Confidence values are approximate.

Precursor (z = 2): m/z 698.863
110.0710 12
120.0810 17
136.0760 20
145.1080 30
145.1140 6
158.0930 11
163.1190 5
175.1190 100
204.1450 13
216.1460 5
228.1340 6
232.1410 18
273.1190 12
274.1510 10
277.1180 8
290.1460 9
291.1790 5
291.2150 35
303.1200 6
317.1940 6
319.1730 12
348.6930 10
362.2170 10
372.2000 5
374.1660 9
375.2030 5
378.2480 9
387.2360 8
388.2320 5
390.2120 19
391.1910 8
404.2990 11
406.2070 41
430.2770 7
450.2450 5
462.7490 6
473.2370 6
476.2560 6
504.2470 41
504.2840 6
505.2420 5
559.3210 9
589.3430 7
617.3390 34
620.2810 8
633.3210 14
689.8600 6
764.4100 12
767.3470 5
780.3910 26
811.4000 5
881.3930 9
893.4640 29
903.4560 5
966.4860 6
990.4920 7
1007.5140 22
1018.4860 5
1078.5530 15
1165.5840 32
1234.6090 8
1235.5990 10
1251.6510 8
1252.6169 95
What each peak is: y1 = 175.1190 | y2 = 290.1460 | y3 = 391.1910 | y4 = 504.2840 | y5 = 633.3210 | y6 = 780.3910 | y8 = 1007.5140 | y9 = 1078.5530 | y10 = 1165.5840 | b1 = 232.1410 | b2 = 319.1730 | b3 = 390.2120 | b4 = 504.2470 | b5 = 617.3390 | b6 = 764.4100 | y1-17 = 158.0930 | y2-17 = 273.1190 | y3-17 = 374.1660 | y8-17 = 990.4920 | b3-18 = 372.2000 | a1 = 204.1450 | a2 = 291.1790 | a3 = 362.2170 | a4 = 476.2560 | a5 = 589.3430 | parent-18^2+ = 689.8600 | internal NL = 228.1340 | internal FE = 277.1180 | internal NLF = 375.2030 | F immonium = 120.0810 | cleaved tag = 145.1080
Potential peptides:
- (+144.10)-SSANLFEITDR - 99%
Elemental formula: C57[13C]3H97N16[15N]O21
Calculated mass: 1395.7116 Da
Matched intensity: 56%
Neutral mass: 1395.711 Da
Residues whose order the peaks leave open: none

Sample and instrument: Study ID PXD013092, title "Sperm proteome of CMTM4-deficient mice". The sample was sourced from Mus musculus. Sample conditions: material: sperm; itraq mix: Cmtm4 knockout and wild type. Proteins were proteolysed with trypsin. Instrument | Q Exactive.